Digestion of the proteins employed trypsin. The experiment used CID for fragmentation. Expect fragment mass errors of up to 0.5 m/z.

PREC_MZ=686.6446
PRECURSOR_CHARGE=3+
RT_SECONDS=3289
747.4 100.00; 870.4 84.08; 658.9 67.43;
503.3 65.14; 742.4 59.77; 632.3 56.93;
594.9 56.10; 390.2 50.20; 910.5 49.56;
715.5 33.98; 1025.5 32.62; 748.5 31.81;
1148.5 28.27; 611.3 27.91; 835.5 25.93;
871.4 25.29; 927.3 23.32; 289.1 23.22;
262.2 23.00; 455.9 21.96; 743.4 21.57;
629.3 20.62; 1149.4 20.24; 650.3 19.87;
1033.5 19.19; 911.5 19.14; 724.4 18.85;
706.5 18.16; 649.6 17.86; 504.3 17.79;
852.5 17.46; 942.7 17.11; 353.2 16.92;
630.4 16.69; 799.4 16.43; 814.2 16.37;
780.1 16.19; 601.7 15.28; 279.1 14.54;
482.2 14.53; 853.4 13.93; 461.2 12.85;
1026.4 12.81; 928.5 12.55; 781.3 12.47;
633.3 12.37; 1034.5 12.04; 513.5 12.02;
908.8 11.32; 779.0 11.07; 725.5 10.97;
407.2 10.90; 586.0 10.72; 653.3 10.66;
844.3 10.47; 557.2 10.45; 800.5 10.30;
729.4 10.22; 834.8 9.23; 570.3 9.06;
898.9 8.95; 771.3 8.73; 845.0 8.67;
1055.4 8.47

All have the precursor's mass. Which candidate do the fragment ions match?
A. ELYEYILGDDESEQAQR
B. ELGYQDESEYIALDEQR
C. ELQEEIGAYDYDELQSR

ELQEEIGAYDYDELQSR, labeled C. Series b and y, matched ions: 1 for A, 5 for B and 22 for C.

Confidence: high
What each peak is: 262.2 y2 | 353.2 b3-18 | 390.2 y3 | 455.9 y7^2 | 482.2 b4-18 | 503.3 y4 | 504.3 y4 M+1 | 513.5 y8^2 | 594.9 y9^2 | 611.3 b5-18 | 629.3 b5 | 632.3 y5 | 633.3 y5 M+1 | 658.9 y11^2 | 715.5 y12^2 | 724.4 b6-18 | 725.5 b6-18 M+1 | 742.4 b6 | 743.4 b6 M+1 | 747.4 y6 | 748.5 y6 M+1 | 780.1 y13^2 | 799.4 b7 | 800.5 b7 M+1 | 870.4 b8 | 871.4 b8 M+1 | 898.9 b15^2 | 910.5 y7 | 911.5 y7 M+1 | 942.7 b16^2 | 1025.5 y8 | 1026.4 y8 M+1 | 1033.5 b9 | 1034.5 b9 M+1 | 1148.5 b10 | 1149.4 b10 M+1